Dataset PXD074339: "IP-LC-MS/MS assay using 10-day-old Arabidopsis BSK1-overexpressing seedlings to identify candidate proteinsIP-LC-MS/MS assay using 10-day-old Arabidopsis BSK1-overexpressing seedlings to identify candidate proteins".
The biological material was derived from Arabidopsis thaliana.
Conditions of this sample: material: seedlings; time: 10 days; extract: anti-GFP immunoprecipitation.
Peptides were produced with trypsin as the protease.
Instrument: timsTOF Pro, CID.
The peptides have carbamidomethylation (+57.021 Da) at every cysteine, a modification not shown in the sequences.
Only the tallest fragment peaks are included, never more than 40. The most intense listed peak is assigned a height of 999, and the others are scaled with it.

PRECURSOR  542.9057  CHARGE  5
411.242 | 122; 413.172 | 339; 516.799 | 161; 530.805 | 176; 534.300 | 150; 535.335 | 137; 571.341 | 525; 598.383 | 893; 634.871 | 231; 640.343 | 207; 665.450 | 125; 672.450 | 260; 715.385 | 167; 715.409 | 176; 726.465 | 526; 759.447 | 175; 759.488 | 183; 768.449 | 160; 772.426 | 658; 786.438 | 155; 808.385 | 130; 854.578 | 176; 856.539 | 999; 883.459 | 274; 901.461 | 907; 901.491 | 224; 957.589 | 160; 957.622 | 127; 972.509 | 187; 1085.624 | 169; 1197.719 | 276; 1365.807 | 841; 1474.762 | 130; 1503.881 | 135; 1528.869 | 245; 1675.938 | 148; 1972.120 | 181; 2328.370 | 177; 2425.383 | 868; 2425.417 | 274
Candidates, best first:
1. VDAPVEKPAKFYPAEDVKKPLVNR: 90%
Molecular formula: C125H200N32O35; Mass error: +2.5 ppm; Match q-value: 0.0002
Labelled peaks:
411.242 | 122 ?; 413.172 | 339 internal PAED; 516.799 | 161 ?; 530.805 | 176 ?; 534.300 | 150 ?; 535.335 | 137 ?; 571.341 | 525 ?; 598.383 | 893 y5; 634.871 | 231 y11++; 640.343 | 207 ?; 665.450 | 125 ?; 672.450 | 260 ?; 715.385 | 167 ?; 715.409 | 176 ?; 726.465 | 526 y6; 759.447 | 175 ?; 759.488 | 183 ?; 768.449 | 160 ?; 772.426 | 658 ?; 786.438 | 155 ?; 808.385 | 130 ?; 854.578 | 176 y7; 856.539 | 999 ?; 883.459 | 274 ?; 901.461 | 907 ?; 901.491 | 224 ?; 957.589 | 160 ?; 957.622 | 127 ?; 972.509 | 187 ?; 1085.624 | 169 ?; 1197.719 | 276 y10; 1365.807 | 841 y12; 1474.762 | 130 ?; 1503.881 | 135 ?; 1528.869 | 245 y13; 1675.938 | 148 y14; 1972.120 | 181 y17; 2328.370 | 177 y20; 2425.383 | 868 y21; 2425.417 | 274 ?